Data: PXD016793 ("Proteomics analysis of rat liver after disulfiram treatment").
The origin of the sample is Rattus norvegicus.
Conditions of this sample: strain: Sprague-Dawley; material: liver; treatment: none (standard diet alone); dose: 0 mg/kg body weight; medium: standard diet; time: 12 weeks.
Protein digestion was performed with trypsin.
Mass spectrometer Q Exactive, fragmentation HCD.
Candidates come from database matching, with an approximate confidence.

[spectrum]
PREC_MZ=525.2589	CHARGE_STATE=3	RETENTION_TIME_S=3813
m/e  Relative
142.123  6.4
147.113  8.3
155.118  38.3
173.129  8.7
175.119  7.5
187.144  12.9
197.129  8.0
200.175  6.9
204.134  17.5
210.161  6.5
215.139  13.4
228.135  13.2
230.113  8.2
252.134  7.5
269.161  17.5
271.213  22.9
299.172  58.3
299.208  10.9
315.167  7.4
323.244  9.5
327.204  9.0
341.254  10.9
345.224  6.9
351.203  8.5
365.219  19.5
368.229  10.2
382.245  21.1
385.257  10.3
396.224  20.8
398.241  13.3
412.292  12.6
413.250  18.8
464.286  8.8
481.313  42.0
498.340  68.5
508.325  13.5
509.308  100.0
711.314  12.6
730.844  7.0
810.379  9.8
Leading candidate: ITQFC[+57.0215]H[+57.0215]HFLEGK
Chance of being right: 0.20
Competing matches: ITQFC[+57.0215]HH[+57.0215]FLEGK (0.20); anything else (0.60)
Neutral mass: 1572.755 Da
Fragment matches under the best match: y1+ at 147.113; a2+ at 187.144; b2-H2O+ at 197.129; y2+ at 204.134; b2+ at 215.139; y3-H2O+ at 315.167; y11++ at 730.844